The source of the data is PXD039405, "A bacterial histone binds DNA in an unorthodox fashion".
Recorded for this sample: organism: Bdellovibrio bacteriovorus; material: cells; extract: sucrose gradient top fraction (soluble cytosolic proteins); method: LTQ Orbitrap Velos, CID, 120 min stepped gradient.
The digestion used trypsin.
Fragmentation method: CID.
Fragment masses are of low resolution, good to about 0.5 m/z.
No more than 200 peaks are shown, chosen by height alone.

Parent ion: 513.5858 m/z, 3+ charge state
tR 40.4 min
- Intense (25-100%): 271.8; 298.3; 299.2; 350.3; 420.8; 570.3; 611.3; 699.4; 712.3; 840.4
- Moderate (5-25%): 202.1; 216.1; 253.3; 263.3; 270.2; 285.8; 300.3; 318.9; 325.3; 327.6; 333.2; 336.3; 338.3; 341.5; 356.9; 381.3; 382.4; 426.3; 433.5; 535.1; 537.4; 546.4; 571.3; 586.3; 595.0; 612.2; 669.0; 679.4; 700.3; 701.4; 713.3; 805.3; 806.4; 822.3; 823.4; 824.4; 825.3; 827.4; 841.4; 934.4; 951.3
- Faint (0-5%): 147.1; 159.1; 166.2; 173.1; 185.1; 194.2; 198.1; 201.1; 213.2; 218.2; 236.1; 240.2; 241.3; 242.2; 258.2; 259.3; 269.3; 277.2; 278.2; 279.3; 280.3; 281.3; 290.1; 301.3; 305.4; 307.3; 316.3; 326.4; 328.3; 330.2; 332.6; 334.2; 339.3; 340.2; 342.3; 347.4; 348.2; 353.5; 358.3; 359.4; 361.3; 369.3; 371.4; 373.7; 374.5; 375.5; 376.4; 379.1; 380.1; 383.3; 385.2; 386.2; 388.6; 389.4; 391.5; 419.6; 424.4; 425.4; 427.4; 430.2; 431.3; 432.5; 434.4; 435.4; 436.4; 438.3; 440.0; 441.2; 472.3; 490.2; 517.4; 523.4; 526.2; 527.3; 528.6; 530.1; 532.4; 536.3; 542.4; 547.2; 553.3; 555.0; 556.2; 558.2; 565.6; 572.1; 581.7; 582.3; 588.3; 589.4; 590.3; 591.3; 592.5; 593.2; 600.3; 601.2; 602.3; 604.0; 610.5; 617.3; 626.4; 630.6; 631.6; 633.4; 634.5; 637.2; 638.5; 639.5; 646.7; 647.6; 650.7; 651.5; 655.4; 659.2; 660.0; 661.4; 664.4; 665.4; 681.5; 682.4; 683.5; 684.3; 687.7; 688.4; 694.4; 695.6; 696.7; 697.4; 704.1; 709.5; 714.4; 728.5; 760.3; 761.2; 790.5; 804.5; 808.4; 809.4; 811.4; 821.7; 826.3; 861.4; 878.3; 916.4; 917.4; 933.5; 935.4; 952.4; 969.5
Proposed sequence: IRSNVEQTYDGEK (confidence 99%)
Modified residues: none
Molecular formula: C64H103N19O25
Precursor error: -1.1 ppm
Share of listed intensity explained: 36%
Bond coverage: 7 of 12
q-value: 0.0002
From protein: FecR protein domain-containing protein (B9G79_06095, A0A1Z3N6U7)
Position in protein: 107-119
Species: Bdellovibrio bacteriovorus
Order not shown by the fragments: I1-R2, S3-V5, Y9-D10, G11-E12
Explained peaks: 147.1 is y1; 333.2 is y3; 611.3 is y5; 712.3 is y6; 356.9 is y6++; 840.4 is y7; 420.8 is y7++; 969.5 is y8; 270.2 is b2; 570.3 is b5; 285.8 is b5++; 699.4 is b6; 350.3 is b6++; 827.4 is b7; 822.3 is y7-H2O; 571.3 is b5 13C; 612.2 is y5 13C; 700.3 is b6 13C; 823.4 is y7-H2O 13C; 841.4 is y7 13C